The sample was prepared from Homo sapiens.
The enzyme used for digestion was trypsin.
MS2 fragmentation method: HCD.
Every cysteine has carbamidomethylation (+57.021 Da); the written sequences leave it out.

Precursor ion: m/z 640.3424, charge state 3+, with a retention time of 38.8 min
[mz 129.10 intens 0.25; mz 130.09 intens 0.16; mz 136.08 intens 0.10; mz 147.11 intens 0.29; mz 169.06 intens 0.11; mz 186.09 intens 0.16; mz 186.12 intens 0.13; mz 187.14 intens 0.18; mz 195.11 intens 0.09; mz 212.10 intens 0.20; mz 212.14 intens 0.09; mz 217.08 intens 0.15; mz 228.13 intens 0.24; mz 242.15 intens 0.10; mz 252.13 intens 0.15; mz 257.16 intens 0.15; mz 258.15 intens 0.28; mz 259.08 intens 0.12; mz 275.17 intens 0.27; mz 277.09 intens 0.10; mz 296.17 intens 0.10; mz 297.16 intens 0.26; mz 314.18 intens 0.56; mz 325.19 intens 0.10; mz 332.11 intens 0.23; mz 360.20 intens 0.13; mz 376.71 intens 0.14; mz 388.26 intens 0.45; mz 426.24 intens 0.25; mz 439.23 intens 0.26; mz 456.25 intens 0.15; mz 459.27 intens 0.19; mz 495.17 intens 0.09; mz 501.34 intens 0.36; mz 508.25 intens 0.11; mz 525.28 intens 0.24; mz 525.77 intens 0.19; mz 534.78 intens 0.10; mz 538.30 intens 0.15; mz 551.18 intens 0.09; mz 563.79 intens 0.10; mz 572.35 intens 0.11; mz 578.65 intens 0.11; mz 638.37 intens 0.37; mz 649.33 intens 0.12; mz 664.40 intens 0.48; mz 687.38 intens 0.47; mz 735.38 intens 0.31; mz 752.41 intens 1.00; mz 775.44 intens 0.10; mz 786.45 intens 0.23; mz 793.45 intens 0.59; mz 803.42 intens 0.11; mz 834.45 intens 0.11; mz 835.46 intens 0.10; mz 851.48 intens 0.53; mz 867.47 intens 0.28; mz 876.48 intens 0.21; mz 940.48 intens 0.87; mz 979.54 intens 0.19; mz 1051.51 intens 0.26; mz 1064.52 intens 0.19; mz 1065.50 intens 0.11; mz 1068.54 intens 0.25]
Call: KGQPNLNVQM(+15.99)EYLLQK
How sure: confident
Modifications: oxidation on M10
Intensity explained: 77%
Backbone bonds with an ion: 13 of 15
Taxon: Homo sapiens
Observed mass: 1918.005 Da
Order taken from the database: K1-G2, P4-N5
Peak assignments:
[mz 129.10 intens 0.25 <y1-H2O+>; mz 130.09 intens 0.16 <y1-NH3+>; mz 136.08 intens 0.10 <immonium Y>; mz 147.11 intens 0.29 <y1+>; mz 169.06 intens 0.11 <none>; mz 186.09 intens 0.16 <int. GQ>; mz 186.12 intens 0.13 <b2+>; mz 187.14 intens 0.18 <none>; mz 195.11 intens 0.09 <none>; mz 212.10 intens 0.20 <int. PN>; mz 212.14 intens 0.09 <none>; mz 217.08 intens 0.15 <none>; mz 228.13 intens 0.24 <int. NL>; mz 242.15 intens 0.10 <int. LQ>; mz 252.13 intens 0.15 <none>; mz 257.16 intens 0.15 <y2-H2O+>; mz 258.15 intens 0.28 <y2-NH3+>; mz 259.08 intens 0.12 <int. M(+15.99)E-H2O>; mz 275.17 intens 0.27 <y2+>; mz 277.09 intens 0.10 <int. M(+15.99)E>; mz 296.17 intens 0.10 <b3-H2O+>; mz 297.16 intens 0.26 <b3-NH3+>; mz 314.18 intens 0.56 <b3+>; mz 325.19 intens 0.10 <int. PNL>; mz 332.11 intens 0.23 <none>; mz 360.20 intens 0.13 <none>; mz 376.71 intens 0.14 <b7++>; mz 388.26 intens 0.45 <y3+>; mz 426.24 intens 0.25 <b8++>; mz 439.23 intens 0.26 <int. PNLN>; mz 456.25 intens 0.15 <none>; mz 459.27 intens 0.19 <none>; mz 495.17 intens 0.09 <none>; mz 501.34 intens 0.36 <y4+>; mz 508.25 intens 0.11 <b5-NH3+>; mz 525.28 intens 0.24 <b5+>; mz 525.77 intens 0.19 <y8-H2O++>; mz 534.78 intens 0.10 <y8++>; mz 538.30 intens 0.15 <int. PNLNV>; mz 551.18 intens 0.09 <none>; mz 563.79 intens 0.10 <b10++>; mz 572.35 intens 0.11 <none>; mz 578.65 intens 0.11 <none>; mz 638.37 intens 0.37 <b6+>; mz 649.33 intens 0.12 <none>; mz 664.40 intens 0.48 <y5+>; mz 687.38 intens 0.47 <none>; mz 735.38 intens 0.31 <b7-NH3+>; mz 752.41 intens 1.00 <b7+>; mz 775.44 intens 0.10 <y6-H2O+>; mz 786.45 intens 0.23 <none>; mz 793.45 intens 0.59 <y6+>; mz 803.42 intens 0.11 <y13++>; mz 834.45 intens 0.11 <b8-NH3+>; mz 835.46 intens 0.10 <none>; mz 851.48 intens 0.53 <b8+>; mz 867.47 intens 0.28 <none>; mz 876.48 intens 0.21 <y7-CH4SO+>; mz 940.48 intens 0.87 <y7+>; mz 979.54 intens 0.19 <b9+>; mz 1051.51 intens 0.26 <y8-NH3+>; mz 1064.52 intens 0.19 <none>; mz 1065.50 intens 0.11 <none>; mz 1068.54 intens 0.25 <y8+>]